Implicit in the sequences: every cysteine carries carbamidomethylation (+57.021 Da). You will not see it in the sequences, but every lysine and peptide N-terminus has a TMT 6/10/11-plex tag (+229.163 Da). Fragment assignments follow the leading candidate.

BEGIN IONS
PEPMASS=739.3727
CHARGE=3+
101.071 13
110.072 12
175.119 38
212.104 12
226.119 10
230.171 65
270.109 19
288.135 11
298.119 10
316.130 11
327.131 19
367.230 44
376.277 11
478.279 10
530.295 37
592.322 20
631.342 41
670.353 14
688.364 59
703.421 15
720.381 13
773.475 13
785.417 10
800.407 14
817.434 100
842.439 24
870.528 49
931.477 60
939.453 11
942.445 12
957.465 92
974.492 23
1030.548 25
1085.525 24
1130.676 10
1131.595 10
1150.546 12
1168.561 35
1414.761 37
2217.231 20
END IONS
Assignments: 175.12 (y1 +R) | 478.28 (y4 +GFV) | 592.32 (y5 +N) | 720.38 (y6 +Q) | 817.43 (y7 +P) | 931.48 (y8 +N) | 1030.55 (y9 +V) | 1131.60 (y10 +T) | 367.23 (b1 +H) | 530.30 (b2 +Y) | 631.34 (b3 +T) | 688.36 (b4 +G) | 785.42 (b5 +P) | 842.44 (b6 +G) | 957.47 (b7 +D) | 1085.53 (b8 +Q) | 800.41 (y7-NH3) | 670.35 (b4-H2O) | 939.45 (b7-H2O) | 1168.56 (b9-H2O) | 212.10 (internal NP) | 226.12 (internal PQ) | 270.11 (internal PGD) | 327.13 (internal GPGD) | 101.07 (imm Q) | 110.07 (imm H) | 230.17 (cleaved tag)
Sequence: HYTGPGDQTVNPQNGFVR - 0.99
Mass error: -0.5 ppm | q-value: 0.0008 | Observed mass: 2215.096 Da | Residues the ladder does not order: G15-V17

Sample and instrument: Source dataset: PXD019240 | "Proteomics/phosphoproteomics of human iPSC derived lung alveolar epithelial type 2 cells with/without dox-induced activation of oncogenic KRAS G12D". organism=Homo sapiens. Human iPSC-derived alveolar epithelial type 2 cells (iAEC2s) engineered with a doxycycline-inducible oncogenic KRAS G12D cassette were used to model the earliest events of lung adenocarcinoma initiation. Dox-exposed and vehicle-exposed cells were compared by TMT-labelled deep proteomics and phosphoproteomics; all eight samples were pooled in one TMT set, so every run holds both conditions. Conditions of this sample: strain: iPSC line with NKX2-1 GFP and SFTPC tdTomato reporters; material: iPSC-derived alveolar epithelial type 2 cells; genotype: doxycycline-inducible KRAS G12D in AAVS1; extract: whole proteome; tmt mix: doxycycline vs vehicle. The sample was digested using trypsin. Instrument of acquisition: Q Exactive HF-X. These are deconvoluted peaks, so an ion of higher charge, the precursor included, can appear at its 1+ m/z.